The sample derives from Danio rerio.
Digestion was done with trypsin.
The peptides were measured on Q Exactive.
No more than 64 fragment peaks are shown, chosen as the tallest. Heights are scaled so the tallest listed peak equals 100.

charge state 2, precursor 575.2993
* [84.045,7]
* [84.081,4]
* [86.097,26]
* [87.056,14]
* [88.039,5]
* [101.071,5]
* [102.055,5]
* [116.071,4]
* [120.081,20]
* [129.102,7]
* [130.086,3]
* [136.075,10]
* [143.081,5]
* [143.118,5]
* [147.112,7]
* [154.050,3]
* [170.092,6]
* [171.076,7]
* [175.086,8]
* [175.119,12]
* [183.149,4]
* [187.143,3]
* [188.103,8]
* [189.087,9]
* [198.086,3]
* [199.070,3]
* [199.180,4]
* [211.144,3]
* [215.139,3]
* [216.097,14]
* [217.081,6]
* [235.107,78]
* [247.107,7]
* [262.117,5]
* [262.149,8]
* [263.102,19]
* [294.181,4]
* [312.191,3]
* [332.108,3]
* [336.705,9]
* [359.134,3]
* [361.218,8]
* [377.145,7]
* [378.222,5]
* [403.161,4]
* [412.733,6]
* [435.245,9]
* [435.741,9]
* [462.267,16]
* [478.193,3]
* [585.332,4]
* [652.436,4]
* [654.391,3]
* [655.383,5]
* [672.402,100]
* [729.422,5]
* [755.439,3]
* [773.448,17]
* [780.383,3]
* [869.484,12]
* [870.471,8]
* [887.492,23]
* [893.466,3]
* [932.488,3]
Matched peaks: {"y1 +R": 175.119, "y2 +S": 262.149, "y3 +V": 361.218, "y4 +T": 462.267, "y6 +PL": 672.402, "y6(2+)": 336.705, "y7 +T": 773.448, "y8 +N": 887.492, "b2 +DF": 263.102, "b3 +N": 377.145, "b4 +T": 478.193, "y6-H2O": 654.391, "y7-H2O": 755.439, "y7-H2O(2+)": 378.222, "y8-H2O": 869.484, "y8-NH3": 870.471, "y8-H2O(2+)": 435.245, "y8-NH3(2+)": 435.741, "b3-H2O": 359.134, "a1": 88.039, "a2": 235.107, "internal PL-CO": 183.149, "internal LT-CO": 187.143, "internal NT-CO": 188.103, "internal NT-H2O": 198.086, "internal PL": 211.144, "internal LT": 215.139, "internal NT": 216.097, "internal FN": 262.117, "internal TPL-H2O": 294.181, "internal TPL": 312.191, "imm(L/I)": 86.097, "imm(N)": 87.056, "imm(F)": 120.081}
Possible peptides:
  DFNTPLTVSR	0.99
Modified residues: none | Molecular formula: C50H80N14O17 | Theoretical neutral mass: 1148.5826 Da | Matched intensity: 75% | Bonds covered: 7 of 9 | From protein: PDZ and LIM domain protein 7 (pdlim7, Q6P7E4) | Position in protein: 23-32 | Stretches of unproven order: D1-F2, P5-L6